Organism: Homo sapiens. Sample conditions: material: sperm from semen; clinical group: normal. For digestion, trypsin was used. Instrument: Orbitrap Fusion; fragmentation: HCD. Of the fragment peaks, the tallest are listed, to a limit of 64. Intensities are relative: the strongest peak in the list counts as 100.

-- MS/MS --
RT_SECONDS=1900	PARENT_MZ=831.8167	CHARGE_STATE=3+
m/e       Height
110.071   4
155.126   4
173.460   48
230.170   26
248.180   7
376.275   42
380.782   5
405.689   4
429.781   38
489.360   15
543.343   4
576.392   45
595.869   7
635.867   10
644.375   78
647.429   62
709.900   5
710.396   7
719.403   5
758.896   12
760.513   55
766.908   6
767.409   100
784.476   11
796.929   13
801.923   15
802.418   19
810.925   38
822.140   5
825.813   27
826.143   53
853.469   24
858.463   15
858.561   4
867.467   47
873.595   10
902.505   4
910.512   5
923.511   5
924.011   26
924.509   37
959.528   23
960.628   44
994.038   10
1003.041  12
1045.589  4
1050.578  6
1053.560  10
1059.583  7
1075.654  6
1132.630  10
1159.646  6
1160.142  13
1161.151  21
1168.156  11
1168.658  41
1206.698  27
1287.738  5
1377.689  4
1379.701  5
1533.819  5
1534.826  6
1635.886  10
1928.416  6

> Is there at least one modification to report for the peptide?
Modified: yes (a TMT 6/10/11-plex tag on the N-terminus, a TMT 6/10/11-plex tag on K2 and a TMT 6/10/11-plex tag on K16).

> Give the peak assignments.
376.275,y1+ +K[+229.1629]
489.360,y2+ +L
576.392,y3+ +S
647.429,y4+ +A
760.513,y5+ +L
873.595,y6+ +I
960.628,y7+ +S
1075.654,y8+ +D
1206.698,y9+ +M
1635.886,y13+
858.561,b3+ +[+229.1629]-RK[+229.1629]D
429.781,b3++
543.343,b5++ +LN
1287.738,b7+ +SD
644.375,b7++
709.900,b8++ +M
1533.819,b9+ +D
767.409,b9++
810.925,b10++ +S
867.467,b11++ +I
924.011,b12++ +L
959.528,b13++ +A
1003.041,b14++ +S
1059.583,b15++ +L
1045.589,y15-H2O++
635.867,b7-NH3++
758.896,b9-NH3++
801.923,b10-H2O++
802.418,b10-NH3++
858.463,b11-H2O++
994.038,b14-H2O++
1050.578,b15-H2O++
825.813,prec-H2O+++
826.143,prec-NH3+++
230.170,intact tag
710.396,b8++ isotope
924.509,b12++ isotope
1534.826,b9+ isotope

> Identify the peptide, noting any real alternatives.
[+229.1629]-RK[+229.1629]DLNSDMDSILASLK[+229.1629]
Est. probability: 99%